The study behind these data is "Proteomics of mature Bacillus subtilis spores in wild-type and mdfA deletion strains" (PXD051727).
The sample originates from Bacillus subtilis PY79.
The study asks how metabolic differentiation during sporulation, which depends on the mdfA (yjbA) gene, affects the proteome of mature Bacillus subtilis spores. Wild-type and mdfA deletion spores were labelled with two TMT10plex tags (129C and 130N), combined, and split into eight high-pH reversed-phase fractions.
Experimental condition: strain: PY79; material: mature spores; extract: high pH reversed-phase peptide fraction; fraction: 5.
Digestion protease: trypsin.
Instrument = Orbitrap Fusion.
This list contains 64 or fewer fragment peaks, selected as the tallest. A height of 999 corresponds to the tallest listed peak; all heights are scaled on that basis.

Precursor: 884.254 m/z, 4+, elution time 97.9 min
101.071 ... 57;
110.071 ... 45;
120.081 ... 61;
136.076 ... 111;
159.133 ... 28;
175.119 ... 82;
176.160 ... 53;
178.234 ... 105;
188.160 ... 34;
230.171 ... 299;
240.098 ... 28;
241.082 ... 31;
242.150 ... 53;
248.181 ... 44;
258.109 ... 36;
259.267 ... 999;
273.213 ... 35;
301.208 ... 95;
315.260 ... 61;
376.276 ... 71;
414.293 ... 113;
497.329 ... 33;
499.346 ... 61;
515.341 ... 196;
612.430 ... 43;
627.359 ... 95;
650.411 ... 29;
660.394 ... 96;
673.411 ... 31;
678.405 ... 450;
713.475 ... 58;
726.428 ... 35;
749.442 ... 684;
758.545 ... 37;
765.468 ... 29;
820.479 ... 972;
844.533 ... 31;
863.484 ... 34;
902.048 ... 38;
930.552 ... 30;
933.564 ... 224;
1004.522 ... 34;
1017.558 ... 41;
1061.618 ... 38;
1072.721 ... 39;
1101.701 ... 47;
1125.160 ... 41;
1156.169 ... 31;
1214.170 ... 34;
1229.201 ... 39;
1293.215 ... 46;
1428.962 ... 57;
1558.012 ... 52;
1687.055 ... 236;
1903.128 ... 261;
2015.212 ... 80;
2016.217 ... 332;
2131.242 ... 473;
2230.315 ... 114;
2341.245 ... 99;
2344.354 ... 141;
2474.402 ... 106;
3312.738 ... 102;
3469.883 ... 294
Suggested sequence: (tmt)-AITYAALQENVDLTDEEK(tmt)LAELLK(tmt)R
Confidence: 99%
Could also be: none
Molecular formula: C149[13C]12H268N35[15N]3O49 | Calculated mass: 3532.9961 Da | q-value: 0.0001 | Protein's organism: Bacillus subtilis | Observed mass: 3532.987 Da | Order not fixed by the main ion series: T14-D15, K18-E21, L22-K24
Annotation: 820.48: b6, 749.44: b5, 2131.24: y14, 678.41: b4, 2016.22: y13, 230.17: tag ion, 1903.13: y12, 1687.06: y10, 933.56: b7, 515.34: b3, 2344.35: y16, 2230.32: y15, 414.29: b2, 136.08: immonium Y, 660.39: b4-H2O, 301.21: b1, 175.12: y1, 713.48: ELLK(tmt) internal, 1428.96: y8, 101.07: immonium Q, 242.15: LQ internal, 1558.01: y9, 1061.62: b8, 758.55: y4, 258.11: QE internal, 273.21: a1, 497.33: b3-H2O, 650.41: a4, 240.10: QE-H2O internal